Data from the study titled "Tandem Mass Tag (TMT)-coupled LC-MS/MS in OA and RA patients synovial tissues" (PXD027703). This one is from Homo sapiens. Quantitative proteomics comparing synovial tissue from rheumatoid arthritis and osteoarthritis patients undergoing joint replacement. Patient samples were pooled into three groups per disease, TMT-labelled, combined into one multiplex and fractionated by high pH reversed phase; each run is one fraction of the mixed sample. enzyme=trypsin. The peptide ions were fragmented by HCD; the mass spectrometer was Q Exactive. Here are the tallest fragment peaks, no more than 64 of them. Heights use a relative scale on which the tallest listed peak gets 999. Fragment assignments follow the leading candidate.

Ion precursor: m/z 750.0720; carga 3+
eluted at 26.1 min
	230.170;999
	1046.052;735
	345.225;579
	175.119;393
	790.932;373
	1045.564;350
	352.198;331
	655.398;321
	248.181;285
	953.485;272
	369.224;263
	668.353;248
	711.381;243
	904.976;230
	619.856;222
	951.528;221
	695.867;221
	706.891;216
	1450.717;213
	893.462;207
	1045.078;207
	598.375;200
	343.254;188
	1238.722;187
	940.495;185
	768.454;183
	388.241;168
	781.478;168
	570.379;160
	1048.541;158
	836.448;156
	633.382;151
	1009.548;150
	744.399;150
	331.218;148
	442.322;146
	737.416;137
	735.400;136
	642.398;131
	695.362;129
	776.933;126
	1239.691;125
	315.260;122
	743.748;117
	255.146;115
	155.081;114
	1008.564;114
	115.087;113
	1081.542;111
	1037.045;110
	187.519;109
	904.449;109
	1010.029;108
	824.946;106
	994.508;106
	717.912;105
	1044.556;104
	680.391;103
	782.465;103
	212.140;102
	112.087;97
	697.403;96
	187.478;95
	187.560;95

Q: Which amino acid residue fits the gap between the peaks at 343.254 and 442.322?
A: A difference of 99.068 is observed; it matches valine (V), residue mass 99.068.

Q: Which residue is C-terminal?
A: It is arginine (R).

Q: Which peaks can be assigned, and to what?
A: 175.119 -> y1+ +R; 369.224 -> y3+ +PP; 668.353 -> y6+ +PMA; 836.448 -> y8+ +PA; 893.462 -> y9+ +G; 994.508 -> y10+ +T; 1081.542 -> y11+ +S; 1450.717 -> y15+; 953.485 -> y19++; 343.254 -> b1+ +[TMT6plex]-I; 442.322 -> b2+ +V; 642.398 -> b4+ +AE; 706.891 -> b12++; 790.932 -> b14++ +PA; 904.976 -> b16++ +PM; 940.495 -> b17++ +A; 255.146 -> y2-NH3+; 352.198 -> y3-NH3+; 781.478 -> b5-NH3+; 315.260 -> a1+; 744.399 -> p-NH3+++; 112.087 -> immonium R-NH3; 230.170 -> intact tag

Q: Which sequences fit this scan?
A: [TMT6plex]-IVAERPGTNSTGPAPMAPPR
Certainty: near certain

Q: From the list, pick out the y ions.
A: y1, y3, y6, y8, y9, y10, y11, y15 and y19.

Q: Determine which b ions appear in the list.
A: b1, b2, b4, b12, b14, b16 and b17.

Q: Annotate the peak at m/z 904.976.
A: That's b16++ at m/z 904.976, in other words the first 16 residues (IVAERPGTNSTGPAPM), charge 2+.

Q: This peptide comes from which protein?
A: Transcription intermediary factor 1-beta (TRIM28, Q13263), residues 408 to 427.